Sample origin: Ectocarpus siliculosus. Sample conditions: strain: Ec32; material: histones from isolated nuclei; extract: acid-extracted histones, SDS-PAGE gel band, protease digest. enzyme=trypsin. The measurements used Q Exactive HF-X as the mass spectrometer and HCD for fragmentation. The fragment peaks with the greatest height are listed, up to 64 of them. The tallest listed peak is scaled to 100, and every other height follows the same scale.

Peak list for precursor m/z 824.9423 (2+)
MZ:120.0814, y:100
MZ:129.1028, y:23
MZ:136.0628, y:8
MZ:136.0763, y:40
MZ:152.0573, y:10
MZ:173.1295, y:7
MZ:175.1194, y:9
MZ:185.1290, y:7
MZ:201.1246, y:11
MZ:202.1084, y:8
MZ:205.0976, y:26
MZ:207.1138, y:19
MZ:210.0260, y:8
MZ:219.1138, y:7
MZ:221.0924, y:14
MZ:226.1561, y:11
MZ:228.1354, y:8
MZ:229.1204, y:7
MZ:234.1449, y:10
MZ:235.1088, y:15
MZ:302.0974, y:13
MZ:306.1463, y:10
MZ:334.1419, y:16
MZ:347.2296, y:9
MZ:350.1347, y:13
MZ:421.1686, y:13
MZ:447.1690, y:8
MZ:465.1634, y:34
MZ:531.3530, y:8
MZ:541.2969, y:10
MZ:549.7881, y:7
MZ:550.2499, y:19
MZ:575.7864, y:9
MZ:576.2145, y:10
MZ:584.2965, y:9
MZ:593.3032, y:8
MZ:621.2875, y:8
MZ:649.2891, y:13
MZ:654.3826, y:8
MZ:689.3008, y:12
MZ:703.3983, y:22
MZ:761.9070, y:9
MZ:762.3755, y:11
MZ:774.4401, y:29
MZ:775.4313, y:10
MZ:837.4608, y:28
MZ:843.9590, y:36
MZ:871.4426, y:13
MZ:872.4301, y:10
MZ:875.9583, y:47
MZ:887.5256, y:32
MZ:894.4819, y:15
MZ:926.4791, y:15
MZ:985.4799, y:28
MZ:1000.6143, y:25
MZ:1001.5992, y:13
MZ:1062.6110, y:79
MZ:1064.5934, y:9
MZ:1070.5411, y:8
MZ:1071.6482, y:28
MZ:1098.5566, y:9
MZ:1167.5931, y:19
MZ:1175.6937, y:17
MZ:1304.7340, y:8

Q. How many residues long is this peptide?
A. Number of residues: 16.

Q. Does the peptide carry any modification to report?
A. No, there is none to report.

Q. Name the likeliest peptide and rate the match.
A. YGEDIAILAGDALLSK
Posterior probability: 0.99

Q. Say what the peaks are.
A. 136.0763 immonium Y; 465.1634 b4; 887.5256 y9; 774.4401 y8; 1071.6482 y11; 1000.6143 y10; 129.1028 y1-H2O; 703.3983 y7; 221.0924 b2; 350.1347 b3; 649.2891 b6; 302.0974 int(GED); 762.3755 b7; 234.1449 y2; 347.2296 y3; 621.2875 a6; 531.3530 y5

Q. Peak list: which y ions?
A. y2, y3, y5, y7, y8, y9, y10 and y11.

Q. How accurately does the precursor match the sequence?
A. Referenced to the computed m/z of 824.9433, the error is -1.2 ppm.